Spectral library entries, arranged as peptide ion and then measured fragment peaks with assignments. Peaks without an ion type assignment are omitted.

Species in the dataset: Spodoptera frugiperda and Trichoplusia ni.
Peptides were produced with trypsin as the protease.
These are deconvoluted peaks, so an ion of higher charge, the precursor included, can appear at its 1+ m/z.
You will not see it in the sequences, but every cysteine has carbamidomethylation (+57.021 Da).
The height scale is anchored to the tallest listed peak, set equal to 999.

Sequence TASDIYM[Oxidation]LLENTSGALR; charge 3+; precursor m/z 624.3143
<peaks>
[136.075:334] immonium Y
[145.097:411] a2
[173.092:422] b2
[175.118:100] y1
[416.261:340] y4
[503.290:191] y5
[604.341:92] y6
[718.373:584] y7
[798.339:180] b7
[829.407:142] y8-H2O
[847.426:999] y8
[911.404:135] b8
[960.513:139] y9
[1073.605:129] y10
</peaks>
Confidence: 0.99